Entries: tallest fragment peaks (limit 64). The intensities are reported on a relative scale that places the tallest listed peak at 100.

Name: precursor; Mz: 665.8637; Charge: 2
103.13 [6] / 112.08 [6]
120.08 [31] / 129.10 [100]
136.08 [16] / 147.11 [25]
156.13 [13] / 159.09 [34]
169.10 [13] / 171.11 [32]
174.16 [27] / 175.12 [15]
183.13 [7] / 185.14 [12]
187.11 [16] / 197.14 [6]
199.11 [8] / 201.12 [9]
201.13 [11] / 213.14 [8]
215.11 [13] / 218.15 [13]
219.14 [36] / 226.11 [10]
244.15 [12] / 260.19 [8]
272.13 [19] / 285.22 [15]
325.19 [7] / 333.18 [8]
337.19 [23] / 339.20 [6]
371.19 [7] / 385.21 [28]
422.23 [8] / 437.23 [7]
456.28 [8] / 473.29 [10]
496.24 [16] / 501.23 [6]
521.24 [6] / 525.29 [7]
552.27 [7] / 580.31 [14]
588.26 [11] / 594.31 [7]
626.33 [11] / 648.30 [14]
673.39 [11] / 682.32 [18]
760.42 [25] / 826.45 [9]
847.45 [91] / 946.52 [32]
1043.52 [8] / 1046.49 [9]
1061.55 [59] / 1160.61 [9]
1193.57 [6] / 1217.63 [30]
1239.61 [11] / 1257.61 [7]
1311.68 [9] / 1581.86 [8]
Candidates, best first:
1. IGVDVSSAENVLK (near certain)
Molecular formula: C57H99N15O21; Calculated monoisotopic mass: 1329.7140 Da; Error: -0.9 ppm; Intensity explained: 42%; Bonds covered: 8 of 12; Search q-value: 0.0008; Precursor neutral mass: 1329.713 Da
Peak assignments: y_1-H2O (129.10), y_8 (847.45), y_10 (1061.55), y_9 (946.52), b_2 (171.11), y_12 (1217.63), b_4 (385.21), y_7 (760.42), y_6 (673.39), y_11 (1160.61), y_10-H2O (1043.52), y_2 (260.19), y_4-NH3 (456.28), internal GVDV (371.19)

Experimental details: The digest was prepared with trypsin.